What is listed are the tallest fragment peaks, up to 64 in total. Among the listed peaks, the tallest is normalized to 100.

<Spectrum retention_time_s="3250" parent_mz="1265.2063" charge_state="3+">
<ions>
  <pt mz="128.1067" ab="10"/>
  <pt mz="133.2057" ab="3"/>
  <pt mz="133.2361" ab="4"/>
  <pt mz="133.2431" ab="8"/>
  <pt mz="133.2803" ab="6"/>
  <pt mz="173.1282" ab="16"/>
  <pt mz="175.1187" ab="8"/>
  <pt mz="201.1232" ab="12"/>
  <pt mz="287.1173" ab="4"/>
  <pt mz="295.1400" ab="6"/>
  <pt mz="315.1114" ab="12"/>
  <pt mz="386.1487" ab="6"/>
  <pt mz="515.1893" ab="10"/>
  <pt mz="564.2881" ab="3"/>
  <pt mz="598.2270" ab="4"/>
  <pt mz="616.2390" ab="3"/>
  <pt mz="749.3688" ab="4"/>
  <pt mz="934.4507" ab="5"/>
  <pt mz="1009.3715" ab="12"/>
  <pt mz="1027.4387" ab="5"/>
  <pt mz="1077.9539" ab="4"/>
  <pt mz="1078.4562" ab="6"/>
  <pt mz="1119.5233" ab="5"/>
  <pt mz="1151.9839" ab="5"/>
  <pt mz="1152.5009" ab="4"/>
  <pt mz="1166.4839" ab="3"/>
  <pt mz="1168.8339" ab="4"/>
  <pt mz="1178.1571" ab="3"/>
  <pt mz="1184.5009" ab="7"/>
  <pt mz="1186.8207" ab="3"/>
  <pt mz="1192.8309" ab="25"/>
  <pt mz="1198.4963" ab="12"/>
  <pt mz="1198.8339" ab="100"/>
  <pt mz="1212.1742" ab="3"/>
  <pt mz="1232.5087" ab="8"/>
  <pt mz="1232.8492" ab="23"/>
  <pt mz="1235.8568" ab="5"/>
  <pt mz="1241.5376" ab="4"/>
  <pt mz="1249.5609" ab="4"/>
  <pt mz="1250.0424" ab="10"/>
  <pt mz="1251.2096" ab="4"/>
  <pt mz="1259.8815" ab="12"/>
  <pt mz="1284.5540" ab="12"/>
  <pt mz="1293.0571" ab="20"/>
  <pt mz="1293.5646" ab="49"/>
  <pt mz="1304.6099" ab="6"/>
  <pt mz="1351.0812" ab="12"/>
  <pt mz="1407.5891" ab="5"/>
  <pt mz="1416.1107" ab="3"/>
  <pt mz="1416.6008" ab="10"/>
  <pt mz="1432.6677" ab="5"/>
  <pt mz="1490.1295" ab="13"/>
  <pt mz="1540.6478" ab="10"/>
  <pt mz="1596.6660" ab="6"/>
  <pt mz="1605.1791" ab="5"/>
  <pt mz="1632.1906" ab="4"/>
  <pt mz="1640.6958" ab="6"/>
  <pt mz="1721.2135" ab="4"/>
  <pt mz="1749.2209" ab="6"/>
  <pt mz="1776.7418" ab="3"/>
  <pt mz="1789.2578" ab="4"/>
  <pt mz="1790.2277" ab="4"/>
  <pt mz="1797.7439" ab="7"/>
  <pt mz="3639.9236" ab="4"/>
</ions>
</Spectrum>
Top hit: VTPGC[Carbamidomethyl]AETFMDSPVFGQGQGQEQGQGQGQGQGQGFR, carrying a calcium ion in place of two protons (+37.947 Da) at an undetermined site (0.40)
Observed mass: 3792.597 Da
Interpreted peaks: a2 at 173.1282, y1 at 175.1187, b2 at 201.1232, y5 at 564.2881, y7 at 749.3688, y9 at 934.4507, y21^2 at 1077.9539, y21^2 isotope at 1078.4562, y11 at 1119.5233, y34^3 at 1198.4963, y25-NH3^2 at 1284.5540, y25^2 at 1293.0571, y25^2 isotope at 1293.5646, y13 at 1304.6099, y27-NH3^2 at 1407.5891, y14 at 1432.6677

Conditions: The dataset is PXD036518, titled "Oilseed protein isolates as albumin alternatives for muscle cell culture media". Sample conditions: organism: Brassica napus; material: rapeseed protein isolate; extract: alkaline extraction, acid precipitation, soluble at pH 7.2, ultrafiltration 3 kDa. The digestion used trypsin. Data were collected with HCD fragmentation on Orbitrap Exploris 480.